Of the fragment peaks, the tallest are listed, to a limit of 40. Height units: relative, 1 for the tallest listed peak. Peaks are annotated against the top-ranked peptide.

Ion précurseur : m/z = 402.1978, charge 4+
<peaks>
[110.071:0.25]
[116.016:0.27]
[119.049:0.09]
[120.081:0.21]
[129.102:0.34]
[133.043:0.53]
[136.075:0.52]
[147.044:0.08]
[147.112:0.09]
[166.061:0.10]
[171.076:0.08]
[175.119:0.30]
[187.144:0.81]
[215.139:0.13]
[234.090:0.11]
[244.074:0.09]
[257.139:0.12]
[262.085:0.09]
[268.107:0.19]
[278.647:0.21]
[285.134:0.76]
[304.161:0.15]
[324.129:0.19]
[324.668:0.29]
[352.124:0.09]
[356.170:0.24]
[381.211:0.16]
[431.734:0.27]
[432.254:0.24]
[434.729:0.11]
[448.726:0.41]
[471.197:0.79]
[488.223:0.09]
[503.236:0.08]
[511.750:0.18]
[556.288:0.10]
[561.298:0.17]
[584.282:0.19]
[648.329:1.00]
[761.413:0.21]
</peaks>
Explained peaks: imm. H = 110.071, imm. F = 120.081, imm. C(cam) = 133.043, y1 = 175.119, internal-TL-CO = 187.144, internal-TL = 215.139, internal-C[Carbamidomethyl]T-CO = 234.090, internal-C[Carbamidomethyl]T-H2O = 244.074, a2 = 257.139, internal-C[Carbamidomethyl]T = 262.085, b2 = 285.134, y2 = 304.161, internal-HAD = 324.129, y5^2+ = 324.668, b3 = 356.170, y6^2+ = 381.211, y7^2+ = 431.734, y3 = 432.254, b4 = 471.197, y8-NH3^2+ = 503.236, y8^2+ = 511.750, a5 = 556.288, y4 = 561.298, b5 = 584.282, y5 = 648.329, y6 = 761.413
What it could be:
1. FHADIC[Carbamidomethyl]TLSEKER (99%)
Chemical formula: C68H108N20O23S; Calculated monoisotopic mass: 1604.7617 Da; Explained intensity: 74%; Bond coverage: 11 of 12; From protein: Albumin (ALB, P02768); Residues: 533-545; Order not fixed by the main ion series: F1-H2

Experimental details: The biological source of the sample is Homo sapiens. Experimental condition: material: urine; clinical group: healthy; extract: protein fraction (ultrafiltration retentate, digested); fraction: fraction 7-9; method: LC-MS/MS, Q Exactive. The fragmentation method was HCD.